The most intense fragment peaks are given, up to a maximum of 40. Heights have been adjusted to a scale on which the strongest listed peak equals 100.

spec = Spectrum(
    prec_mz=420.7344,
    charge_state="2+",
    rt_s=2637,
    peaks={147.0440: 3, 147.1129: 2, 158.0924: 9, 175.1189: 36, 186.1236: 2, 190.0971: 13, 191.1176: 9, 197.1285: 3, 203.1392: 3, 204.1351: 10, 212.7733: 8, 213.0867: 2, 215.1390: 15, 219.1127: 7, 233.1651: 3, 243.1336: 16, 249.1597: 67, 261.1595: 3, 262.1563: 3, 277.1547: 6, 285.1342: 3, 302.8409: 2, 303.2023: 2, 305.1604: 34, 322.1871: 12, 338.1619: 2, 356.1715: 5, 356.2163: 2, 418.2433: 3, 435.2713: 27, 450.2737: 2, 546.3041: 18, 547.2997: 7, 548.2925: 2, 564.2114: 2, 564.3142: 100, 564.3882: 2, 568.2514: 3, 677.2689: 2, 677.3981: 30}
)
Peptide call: YLNFVKG
Confidence: 99%
Chemical formula: C41H61N9O10
Calculated mass: 839.4541 Da
Mass error: +0.1 ppm
Intensity explained: 46%
Backbone bonds with an ion: 5 of 6
Organism: Homo sapiens
Specificity: one end was not made by the enzyme
Order not fixed by the main ion series: K6-G7
Fragment annotation: 204.1351 y2 | 303.2023 y3 | 450.2737 y4 | 564.3142 y5 | 677.3981 y6 | 277.1547 b2 | 186.1236 y2-H2O | 249.1597 a2

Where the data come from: Sample species: Homo sapiens. The digestion used trypsin. The instrument was Q Exactive HF, and the fragmentation method was HCD.